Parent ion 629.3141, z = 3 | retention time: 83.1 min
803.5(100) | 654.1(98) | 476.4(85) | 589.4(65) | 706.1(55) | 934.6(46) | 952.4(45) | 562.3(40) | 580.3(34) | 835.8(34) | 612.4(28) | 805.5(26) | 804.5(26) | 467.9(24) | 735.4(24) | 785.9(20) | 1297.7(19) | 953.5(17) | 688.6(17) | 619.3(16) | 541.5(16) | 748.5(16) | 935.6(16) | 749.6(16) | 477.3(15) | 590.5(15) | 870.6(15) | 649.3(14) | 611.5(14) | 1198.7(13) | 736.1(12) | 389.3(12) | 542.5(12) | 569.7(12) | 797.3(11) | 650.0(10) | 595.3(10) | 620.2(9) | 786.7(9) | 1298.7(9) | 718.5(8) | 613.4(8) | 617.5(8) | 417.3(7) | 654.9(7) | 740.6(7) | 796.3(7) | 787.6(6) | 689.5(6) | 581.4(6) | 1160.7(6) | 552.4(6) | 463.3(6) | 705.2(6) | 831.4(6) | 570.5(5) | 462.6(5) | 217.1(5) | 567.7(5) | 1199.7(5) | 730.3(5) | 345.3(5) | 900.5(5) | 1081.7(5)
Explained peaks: 389.3 y(3) +IEK, 476.4 y(4) +S, 589.4 y(5) +I, 688.6 y(6) +V, 803.5 y(7) +D, 934.6 y(8) +M, 467.9 y(8)^2+, 1081.7 y(9) +F, 569.7 y(10)^2+ +G, 654.1 y(12)^2+ +PA, 735.4 y(13)^2+ +Y, 785.9 y(14)^2+ +T, 217.1 b(2) +TD, 705.2 b(13)^2+, 748.5 b(14)^2+ +S, 541.5 y(9)^2+ or b(10)^2+, 477.3 y(4) isotope, 590.5 y(5) isotope, 689.5 y(6) isotope, 804.5 y(7) isotope, 935.6 y(8) isotope
Best hit: TDPTYPAGFMDVISIEK at M+2 - almost certain, 99%
Measured neutral mass: 1884.920 Da (M+2 peak); Residues the ladder does not order: T1-D2, P6-A7, I15-K17

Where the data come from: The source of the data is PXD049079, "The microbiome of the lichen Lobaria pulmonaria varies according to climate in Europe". The study asks whether the bacterial microbiome of the lung lichen Lobaria pulmonaria varies with long-term climate, short-term weather, sampling season and fungal or algal genotype. Lichen thalli from sites in several climatic regions were analysed by gel-based metaproteomics, with a differential comparison between Sub-Atlantic Lowland and Alpine regions. Sample details: organism: Lobaria pulmonaria; material: lichen thallus; extract: SDS-PAGE gel band tryptic digest. Proteolysis: trypsin. Instrument = LTQ Orbitrap Elite; fragmentation = CID. Fragment m/z values are accurate only to about 0.5.